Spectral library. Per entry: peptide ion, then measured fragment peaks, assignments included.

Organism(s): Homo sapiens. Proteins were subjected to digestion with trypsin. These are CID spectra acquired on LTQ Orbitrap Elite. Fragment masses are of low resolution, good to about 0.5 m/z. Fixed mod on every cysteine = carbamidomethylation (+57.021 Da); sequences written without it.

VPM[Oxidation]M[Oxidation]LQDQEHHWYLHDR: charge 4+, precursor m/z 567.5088
389.07(257)
427.43(286)
445.62(130)
453.91(126)
468.58(94)
480.30(94)
483.51(107)
491.10(92) (b(4))
504.67(120)
513.61(418) (y(7) 2+)
514.31(201)
519.54(114)
522.42(155)
526.91(999)
528.26(179)
534.32(127)
535.67(293)
536.44(107)
538.44(480)
539.92(601) (y(4))
542.84(854)
543.67(289)
583.73(136)
587.76(93)
594.24(163)
613.93(96)
620.57(147)
623.00(100)
627.34(162)
641.27(221)
645.13(189)
647.06(205) (y(9) 2+)
655.51(94)
664.04(220)
666.13(280)
669.76(94)
673.97(119)
678.33(133)
684.34(107)
690.08(190) (b(11) 2+)
690.98(430) (y(15) 3+)
691.82(285)
697.19(148)
698.52(480) (b(16) 3+)
699.34(139)
702.01(466)
710.85(248) (y(10) 2+)
714.85(105)
722.05(97)
723.53(419) (y(16) 3+)
734.84(121)
763.26(328)
768.51(196) (y(11) 2+)
777.35(154)
783.60(97)
832.42(206) (y(12) 2+)
833.03(143)
889.29(249) (y(6))
897.67(95)
913.60(141)
921.88(186)
976.50(117)
977.55(101)
1334.11(102)
Confidence: 99%